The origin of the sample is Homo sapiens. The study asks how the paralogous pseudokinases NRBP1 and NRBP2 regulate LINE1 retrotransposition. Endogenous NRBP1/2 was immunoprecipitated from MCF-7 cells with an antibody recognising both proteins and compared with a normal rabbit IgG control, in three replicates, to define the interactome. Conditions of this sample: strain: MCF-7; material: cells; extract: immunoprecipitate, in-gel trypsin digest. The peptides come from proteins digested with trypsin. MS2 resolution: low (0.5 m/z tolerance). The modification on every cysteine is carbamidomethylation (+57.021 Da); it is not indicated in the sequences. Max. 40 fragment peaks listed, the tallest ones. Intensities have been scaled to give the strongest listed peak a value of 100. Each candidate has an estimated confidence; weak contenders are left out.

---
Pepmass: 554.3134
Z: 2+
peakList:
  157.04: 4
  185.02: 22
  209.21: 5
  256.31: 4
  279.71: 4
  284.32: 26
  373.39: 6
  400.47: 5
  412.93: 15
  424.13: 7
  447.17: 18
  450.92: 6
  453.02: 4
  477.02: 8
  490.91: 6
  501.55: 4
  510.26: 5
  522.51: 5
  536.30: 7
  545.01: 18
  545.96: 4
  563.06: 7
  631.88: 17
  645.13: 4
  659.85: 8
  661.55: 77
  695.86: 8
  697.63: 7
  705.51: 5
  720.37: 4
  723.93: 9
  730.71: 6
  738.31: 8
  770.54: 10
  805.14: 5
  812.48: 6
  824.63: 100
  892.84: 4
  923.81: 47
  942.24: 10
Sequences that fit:
- [Delta:H(2)C(2)]-SAVYPLLYR: 0.80
Peak labels: 185.02 (b2), 256.31 (a3), 284.32 (b3), 412.93 (y6^2+), 447.17 (b4), 661.55 (y5), 770.54 (b7), 824.63 (y6), 923.81 (y7)